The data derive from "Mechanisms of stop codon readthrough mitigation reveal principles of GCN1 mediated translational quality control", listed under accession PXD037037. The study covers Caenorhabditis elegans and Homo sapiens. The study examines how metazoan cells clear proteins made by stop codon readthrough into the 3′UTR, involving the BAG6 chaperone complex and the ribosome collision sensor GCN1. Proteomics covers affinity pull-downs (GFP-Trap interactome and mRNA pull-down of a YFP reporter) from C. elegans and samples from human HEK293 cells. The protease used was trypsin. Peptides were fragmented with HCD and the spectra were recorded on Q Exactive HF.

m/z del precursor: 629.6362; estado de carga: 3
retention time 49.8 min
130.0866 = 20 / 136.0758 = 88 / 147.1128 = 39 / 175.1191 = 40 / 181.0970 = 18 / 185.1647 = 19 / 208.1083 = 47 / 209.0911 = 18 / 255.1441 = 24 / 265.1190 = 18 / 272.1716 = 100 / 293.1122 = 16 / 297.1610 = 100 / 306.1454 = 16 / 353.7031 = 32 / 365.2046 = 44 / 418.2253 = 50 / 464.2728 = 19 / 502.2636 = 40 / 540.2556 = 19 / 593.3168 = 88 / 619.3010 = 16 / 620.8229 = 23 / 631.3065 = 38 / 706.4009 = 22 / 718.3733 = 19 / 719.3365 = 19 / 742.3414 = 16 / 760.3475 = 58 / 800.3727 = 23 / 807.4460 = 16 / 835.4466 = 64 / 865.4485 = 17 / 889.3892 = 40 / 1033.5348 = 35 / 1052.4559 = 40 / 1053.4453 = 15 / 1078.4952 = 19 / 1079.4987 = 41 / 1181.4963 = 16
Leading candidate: RAHVEIEYEEETEPR (confidence 0.99)
Calculated monoisotopic mass: 1885.8806 Da | Error: +3.3 ppm | Share of listed intensity explained: 70% | Bonds covered: 11 of 14 | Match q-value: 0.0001 | Protein match: Protein MAK16 homolog (C16A3.6, Q18035) | Residues: 304-318 | Taxon: Caenorhabditis elegans | Observed mass: 1885.887 Da
Peaks accounted for:
y1 175.1191
y2 272.1716
y4 502.2636
y5 631.3065
y6 760.3475
y7 889.3892
y8 1052.4559
y9 1181.4963
b3 365.2046
b4 464.2728
b5 593.3168
b5^2+ 297.1610
b6 706.4009
b6^2+ 353.7031
b7 835.4466
b7^2+ 418.2253
y2-17 255.1441
y6-18 742.3414
a7 807.4460
internal EY-28 265.1190
internal EY 293.1122
imm Y 136.0758